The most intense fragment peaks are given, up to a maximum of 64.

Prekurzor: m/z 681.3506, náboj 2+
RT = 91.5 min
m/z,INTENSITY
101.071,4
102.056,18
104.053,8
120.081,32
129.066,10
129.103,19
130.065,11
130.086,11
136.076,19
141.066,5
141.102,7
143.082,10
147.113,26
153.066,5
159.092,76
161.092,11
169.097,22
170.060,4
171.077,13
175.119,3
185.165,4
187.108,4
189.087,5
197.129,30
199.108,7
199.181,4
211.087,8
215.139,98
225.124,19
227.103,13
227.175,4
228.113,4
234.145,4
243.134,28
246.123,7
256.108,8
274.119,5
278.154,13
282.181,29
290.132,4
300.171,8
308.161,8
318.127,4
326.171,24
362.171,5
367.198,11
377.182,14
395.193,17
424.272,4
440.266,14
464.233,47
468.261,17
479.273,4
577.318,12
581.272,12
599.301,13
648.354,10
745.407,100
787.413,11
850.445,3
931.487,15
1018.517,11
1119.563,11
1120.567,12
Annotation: 102.056 a1 | 104.053 M immonium | 129.103 y1-18 | 130.086 y1-17 | 141.102 int PA-28 | 147.113 y1 | 159.092 W immonium | 161.092 int TS-28 | 169.097 int PA | 171.077 int TS-18 | 189.087 int TS | 215.139 a2 | 225.124 b2-18 | 243.134 b2 | 246.123 int SW-28 | 256.108 int SW-18 | 274.119 int SW | 278.154 y2 | 282.181 int PAI | 290.132 int WM-28 | 300.171 int IW | 318.127 int WM | 326.171 b3-18 | 464.233 y3 | 468.261 int WPAI | 577.318 y4 | 599.301 int PAIWM | 648.354 y5 | 745.407 y6 | 931.487 y7 | 1018.517 y8 | 1119.563 y9 | 1120.567 y9 isotope
First choice: ELTSWPAIWMK (99%)
PTMs: none
Theoretical neutral mass: 1360.6849 Da
Precursor error: +1.2 ppm
Bonds covered: 9 of 10
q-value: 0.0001
Observed mass: 1360.687 Da

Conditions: Digestion: trypsin. MS instrument: Q Exactive.